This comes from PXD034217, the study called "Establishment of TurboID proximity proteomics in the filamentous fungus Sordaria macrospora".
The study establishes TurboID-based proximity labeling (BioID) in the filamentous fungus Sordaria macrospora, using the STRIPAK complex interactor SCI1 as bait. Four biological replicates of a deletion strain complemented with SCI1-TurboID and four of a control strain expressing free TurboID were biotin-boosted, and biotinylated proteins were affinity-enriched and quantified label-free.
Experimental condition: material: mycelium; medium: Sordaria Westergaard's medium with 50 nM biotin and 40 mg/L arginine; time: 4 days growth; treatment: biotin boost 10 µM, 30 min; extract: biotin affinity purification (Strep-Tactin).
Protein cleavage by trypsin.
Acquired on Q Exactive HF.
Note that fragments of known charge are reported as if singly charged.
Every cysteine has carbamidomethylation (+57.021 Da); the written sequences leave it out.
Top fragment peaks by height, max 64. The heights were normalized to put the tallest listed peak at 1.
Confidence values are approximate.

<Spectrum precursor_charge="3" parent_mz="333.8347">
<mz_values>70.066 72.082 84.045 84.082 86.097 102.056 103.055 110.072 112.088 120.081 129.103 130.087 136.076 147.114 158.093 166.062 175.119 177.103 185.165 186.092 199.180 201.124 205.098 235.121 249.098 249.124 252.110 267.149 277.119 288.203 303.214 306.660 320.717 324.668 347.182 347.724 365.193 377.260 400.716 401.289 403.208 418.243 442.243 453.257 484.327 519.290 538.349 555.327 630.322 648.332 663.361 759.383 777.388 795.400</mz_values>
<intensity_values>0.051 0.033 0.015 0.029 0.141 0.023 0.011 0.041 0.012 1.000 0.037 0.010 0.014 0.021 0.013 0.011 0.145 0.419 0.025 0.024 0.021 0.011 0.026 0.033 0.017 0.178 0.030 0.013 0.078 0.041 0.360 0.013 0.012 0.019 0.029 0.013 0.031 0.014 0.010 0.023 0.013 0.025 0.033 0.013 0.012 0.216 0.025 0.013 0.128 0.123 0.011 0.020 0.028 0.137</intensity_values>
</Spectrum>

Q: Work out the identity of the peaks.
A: 175.119 is y1 | 303.214 is y2 | 418.243 is y3 | 519.290 is y4 | 648.332 is y5 | 324.668 is y5^2 | 795.400 is y6 | 205.098 is b2 | 158.093 is y1-17 | 630.322 is y5-18 | 777.388 is y6-18 | 177.103 is a2 | 249.124 is int FE-28 | 277.119 is int FE | 84.045 is imm(E-18) | 84.082 is imm(K-17) | 102.056 is imm(E) | 112.088 is imm(R-17) | 120.081 is imm(F)

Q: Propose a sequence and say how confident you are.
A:
1. GFFETDKR | confident, 99%